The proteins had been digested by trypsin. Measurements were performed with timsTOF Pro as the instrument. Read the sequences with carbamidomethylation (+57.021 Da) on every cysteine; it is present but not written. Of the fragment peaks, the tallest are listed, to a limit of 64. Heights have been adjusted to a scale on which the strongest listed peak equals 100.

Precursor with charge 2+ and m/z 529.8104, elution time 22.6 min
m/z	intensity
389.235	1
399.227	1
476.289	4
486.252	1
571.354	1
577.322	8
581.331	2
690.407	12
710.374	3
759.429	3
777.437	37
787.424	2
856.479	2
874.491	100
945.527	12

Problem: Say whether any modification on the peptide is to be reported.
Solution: No modification to report.

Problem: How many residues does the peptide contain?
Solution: The peptide has 10 residues.

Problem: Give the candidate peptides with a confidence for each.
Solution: IAPSLTSLEK (confidence 0.99)

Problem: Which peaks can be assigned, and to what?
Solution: 399.227 -> internal-PSLT; 577.322 -> y5; 690.407 -> y6; 759.429 -> y7-H2O; 777.437 -> y7; 856.479 -> y8-H2O; 874.491 -> y8; 945.527 -> y9

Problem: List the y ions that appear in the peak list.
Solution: y5, y6, y7, y8 and y9.

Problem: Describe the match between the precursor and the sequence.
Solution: Computed m/z 529.8082, giving +4.1 ppm error.

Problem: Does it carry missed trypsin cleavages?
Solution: No.